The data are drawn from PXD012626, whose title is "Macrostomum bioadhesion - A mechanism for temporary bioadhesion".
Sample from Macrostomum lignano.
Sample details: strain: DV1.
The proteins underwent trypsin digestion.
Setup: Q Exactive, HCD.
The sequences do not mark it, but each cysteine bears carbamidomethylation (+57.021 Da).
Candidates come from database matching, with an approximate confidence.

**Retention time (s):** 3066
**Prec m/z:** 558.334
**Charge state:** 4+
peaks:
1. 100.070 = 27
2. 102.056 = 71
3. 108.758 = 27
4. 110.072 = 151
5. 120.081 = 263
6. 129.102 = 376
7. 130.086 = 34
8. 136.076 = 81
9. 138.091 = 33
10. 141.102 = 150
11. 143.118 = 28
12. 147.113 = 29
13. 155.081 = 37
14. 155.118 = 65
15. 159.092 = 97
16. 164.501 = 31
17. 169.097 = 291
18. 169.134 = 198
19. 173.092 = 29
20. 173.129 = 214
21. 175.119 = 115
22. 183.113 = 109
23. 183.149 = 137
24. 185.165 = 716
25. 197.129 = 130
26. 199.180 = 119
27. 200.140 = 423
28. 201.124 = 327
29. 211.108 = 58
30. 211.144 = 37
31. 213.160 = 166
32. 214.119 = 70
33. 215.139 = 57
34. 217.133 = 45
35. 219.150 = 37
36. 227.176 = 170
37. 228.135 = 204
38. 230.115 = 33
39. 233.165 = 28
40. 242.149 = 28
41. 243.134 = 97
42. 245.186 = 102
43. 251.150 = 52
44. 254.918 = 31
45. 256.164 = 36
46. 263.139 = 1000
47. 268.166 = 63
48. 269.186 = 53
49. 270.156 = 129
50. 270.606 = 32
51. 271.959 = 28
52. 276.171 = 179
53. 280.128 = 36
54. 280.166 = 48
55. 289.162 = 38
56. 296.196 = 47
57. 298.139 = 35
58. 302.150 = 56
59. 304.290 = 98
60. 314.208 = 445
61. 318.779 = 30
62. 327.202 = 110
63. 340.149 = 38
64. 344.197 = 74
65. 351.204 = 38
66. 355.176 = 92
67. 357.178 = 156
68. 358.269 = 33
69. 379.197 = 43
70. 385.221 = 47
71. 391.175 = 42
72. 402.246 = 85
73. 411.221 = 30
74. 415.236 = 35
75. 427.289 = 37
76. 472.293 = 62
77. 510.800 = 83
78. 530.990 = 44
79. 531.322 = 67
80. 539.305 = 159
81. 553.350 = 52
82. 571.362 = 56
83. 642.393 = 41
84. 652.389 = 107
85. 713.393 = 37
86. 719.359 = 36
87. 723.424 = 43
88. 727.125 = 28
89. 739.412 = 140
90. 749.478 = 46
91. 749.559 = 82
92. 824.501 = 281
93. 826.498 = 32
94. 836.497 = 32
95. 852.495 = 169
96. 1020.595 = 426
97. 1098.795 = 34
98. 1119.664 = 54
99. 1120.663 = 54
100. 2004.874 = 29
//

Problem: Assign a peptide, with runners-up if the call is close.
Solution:
* LVNLEAPVFKVPSLAIHLNR (99%)

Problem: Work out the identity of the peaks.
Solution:
  175.119 y1
  289.162 y2
  402.246 y3
  539.305 y4
  270.156 y4^2
  652.389 y5
  723.424 y6
  1020.595 y9
  510.800 y9^2
  1119.664 y10
  530.990 y14^3
  213.160 b2
  327.202 b3
  385.221 y3-NH3
  185.165 a2
  268.166 internal-APV
  280.128 internal-EAP-H2O
  298.139 internal-EAP
  344.197 internal-PVF
  357.178 internal-NLE
  411.221 internal-LEAP
  415.236 internal-APVF
  472.293 internal-PVFK
  571.362 internal-PVFKV
  102.056 imm E
  110.072 imm H
  120.081 imm F
  531.322 y14^3 13C
  1120.663 y10 13C

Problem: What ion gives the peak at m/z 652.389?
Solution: It is y5 at m/z 652.389: the last 5 residues (IHLNR), charge 1+.

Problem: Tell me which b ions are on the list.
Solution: b2 and b3.

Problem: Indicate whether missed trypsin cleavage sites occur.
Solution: 1, after K10.